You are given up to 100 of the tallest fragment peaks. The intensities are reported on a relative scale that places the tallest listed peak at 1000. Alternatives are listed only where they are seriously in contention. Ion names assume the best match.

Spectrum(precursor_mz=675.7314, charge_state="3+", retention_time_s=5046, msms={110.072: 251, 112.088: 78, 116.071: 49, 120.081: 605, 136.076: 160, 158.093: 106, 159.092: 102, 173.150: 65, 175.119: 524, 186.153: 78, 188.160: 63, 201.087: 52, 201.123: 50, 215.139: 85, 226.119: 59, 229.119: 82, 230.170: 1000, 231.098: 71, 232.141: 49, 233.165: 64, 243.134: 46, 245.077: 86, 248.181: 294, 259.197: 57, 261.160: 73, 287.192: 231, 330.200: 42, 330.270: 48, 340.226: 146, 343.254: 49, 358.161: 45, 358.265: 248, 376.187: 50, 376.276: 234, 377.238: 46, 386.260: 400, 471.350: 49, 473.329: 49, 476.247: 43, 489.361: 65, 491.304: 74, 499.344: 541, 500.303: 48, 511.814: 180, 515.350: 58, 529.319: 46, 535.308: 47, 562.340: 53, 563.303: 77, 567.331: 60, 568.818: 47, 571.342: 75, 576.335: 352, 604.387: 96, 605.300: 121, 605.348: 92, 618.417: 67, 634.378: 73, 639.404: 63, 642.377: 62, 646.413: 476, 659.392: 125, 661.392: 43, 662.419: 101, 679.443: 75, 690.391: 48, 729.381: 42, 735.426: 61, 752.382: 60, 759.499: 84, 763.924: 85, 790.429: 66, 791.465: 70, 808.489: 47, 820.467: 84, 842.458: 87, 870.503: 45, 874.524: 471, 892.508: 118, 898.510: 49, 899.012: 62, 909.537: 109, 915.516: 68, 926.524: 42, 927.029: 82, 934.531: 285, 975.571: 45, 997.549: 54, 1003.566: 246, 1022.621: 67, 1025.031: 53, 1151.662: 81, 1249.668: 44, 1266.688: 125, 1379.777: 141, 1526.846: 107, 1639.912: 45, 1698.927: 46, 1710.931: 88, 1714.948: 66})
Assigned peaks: y1 at 175.119, y3 at 679.443, y3++ at 340.226, y4 at 808.489, y5 at 909.537, y6 at 1022.621, y6++ at 511.814, y7 at 1151.662, y7++ at 576.335, y8 at 1266.688, y9 at 1379.777, y9++ at 690.391, y10 at 1526.846, y10++ at 763.924, y11++ at 820.467, b1 at 287.192, b2 at 386.260, b3 at 499.344, b4 at 646.413, b5 at 759.499, b6 at 874.524, b7 at 1003.566, y1-NH3 at 158.093, y2-NH3 at 515.350, y3-NH3 at 662.419, y4-NH3 at 791.465, y5-NH3 at 892.508, y7-H2O++ at 567.331, y8-NH3 at 1249.668, a1 at 259.197, a2 at 358.265, a3 at 471.350, a4 at 618.417, a7 at 975.571, LD-CO internal at 201.123, LT internal at 215.139, LD internal at 229.119, TE internal at 231.098, LF-CO internal at 233.165, EL internal at 243.134, DE internal at 245.077, LF internal at 261.160, LDE internal at 358.161, FLD internal at 376.187, EFK[+229.1629] internal at 634.378, TEFK[+229.1629] internal at 735.426, Imm-R-NH3 at 112.088, Imm-F at 120.081, whole tag at 230.170
Peptide: [+229.1629]-GVLFLDELTEFK[+229.1629]R (99%)
Modifications: a TMT 6/10/11-plex tag on the N-terminus and a TMT 6/10/11-plex tag on K12; Calculated mass: 2024.1712 Da; Error: +0.6 ppm; Bonds covered: 11 of 12; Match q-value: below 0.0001; Organism: Synechococcus elongatus; Neutral mass: 2024.172 Da; Order not fixed by the main ion series: F11-K12

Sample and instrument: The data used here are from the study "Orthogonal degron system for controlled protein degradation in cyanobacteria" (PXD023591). Species sampled: Synechococcus elongatus PCC 7942 = FACHB-805. Experimental condition: strain: PCC 7942; method: TMT labelling, nanoLC-MS/MS Q Exactive HF-X, HCD DDA; mixed conditions: uninduced, 2 h induced, 4 h induced degron system (3 replicates each). Cleavage enzyme: trypsin.